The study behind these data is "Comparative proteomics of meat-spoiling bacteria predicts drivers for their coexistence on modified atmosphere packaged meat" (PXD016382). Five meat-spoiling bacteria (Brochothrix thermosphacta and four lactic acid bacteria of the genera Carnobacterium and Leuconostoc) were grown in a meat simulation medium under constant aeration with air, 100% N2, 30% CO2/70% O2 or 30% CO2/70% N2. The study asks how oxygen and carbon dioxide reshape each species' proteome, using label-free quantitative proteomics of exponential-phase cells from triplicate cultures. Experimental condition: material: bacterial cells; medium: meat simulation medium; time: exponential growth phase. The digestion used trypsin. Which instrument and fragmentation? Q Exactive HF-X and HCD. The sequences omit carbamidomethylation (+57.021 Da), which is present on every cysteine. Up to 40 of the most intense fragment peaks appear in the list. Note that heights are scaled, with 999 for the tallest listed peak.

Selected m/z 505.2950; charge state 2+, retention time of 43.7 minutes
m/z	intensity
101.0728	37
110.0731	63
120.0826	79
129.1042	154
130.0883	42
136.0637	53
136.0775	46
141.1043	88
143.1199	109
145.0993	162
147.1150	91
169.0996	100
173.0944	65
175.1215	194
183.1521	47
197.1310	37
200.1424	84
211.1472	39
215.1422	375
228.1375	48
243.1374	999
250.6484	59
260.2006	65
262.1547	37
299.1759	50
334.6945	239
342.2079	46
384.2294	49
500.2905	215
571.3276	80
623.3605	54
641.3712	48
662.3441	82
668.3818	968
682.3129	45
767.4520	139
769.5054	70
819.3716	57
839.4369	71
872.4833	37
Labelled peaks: y1 175.1215 | y4 500.2905 | y4^2 250.6484 | y5 571.3276 | y6 668.3818 | y6^2 334.6945 | y7 767.4520 | y7^2 384.2294 | b2 243.1374 | b3 342.2079 | a2 215.1422 | int PA-CO 141.1043 | int PA 169.0996 | int PI-CO 183.1521 | int VP 197.1310 | int PI 211.1472
Candidates, best first:
1) LEVPAPIDR: 99%
Mods: none
Elemental formula: C45H76N12O14
Mass error: +14.9 ppm
Intensity explained: 69%
Order not shown by the fragments: L1-E2, P6-D8